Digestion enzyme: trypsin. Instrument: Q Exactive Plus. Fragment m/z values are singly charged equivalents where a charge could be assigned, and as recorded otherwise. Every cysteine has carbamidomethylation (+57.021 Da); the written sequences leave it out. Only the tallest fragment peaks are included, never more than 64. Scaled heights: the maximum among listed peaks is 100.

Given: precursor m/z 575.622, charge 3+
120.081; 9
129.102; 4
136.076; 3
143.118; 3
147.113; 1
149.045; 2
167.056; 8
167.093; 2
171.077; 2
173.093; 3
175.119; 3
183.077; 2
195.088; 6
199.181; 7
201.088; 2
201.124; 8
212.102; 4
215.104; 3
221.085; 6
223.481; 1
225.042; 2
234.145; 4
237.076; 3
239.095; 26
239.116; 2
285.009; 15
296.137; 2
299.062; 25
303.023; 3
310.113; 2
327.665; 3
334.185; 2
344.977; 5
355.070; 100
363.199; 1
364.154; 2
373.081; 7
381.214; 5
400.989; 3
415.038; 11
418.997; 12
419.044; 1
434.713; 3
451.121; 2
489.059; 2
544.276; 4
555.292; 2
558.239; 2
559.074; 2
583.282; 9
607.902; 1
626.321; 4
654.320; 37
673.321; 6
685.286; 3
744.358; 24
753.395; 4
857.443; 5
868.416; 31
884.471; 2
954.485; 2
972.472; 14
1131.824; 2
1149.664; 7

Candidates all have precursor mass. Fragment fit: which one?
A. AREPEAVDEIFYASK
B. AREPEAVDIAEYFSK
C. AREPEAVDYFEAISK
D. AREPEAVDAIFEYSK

Which one? B, AREPEAVDIAEYFSK. Ion types: b and y; matched: 10 for A, 14 for B, 10 for C and 11 for D.

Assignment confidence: very strong, 99%
Interpreted peaks: 120.08 is immonium F | 129.10 is y1-H2O | 136.08 is immonium Y | 147.11 is y1 | 234.15 is y2 | 327.67 is b6^2+ | 363.20 is y3-H2O | 364.15 is internal AEY | 381.21 is y3 | 434.71 is b8^2+ | 544.28 is y4 | 555.29 is a5 | 583.28 is b5 | 654.32 is b6 | 673.32 is y5 | 744.36 is y6 | 753.40 is b7 | 857.44 is y7 | 868.42 is b8 | 972.47 is y8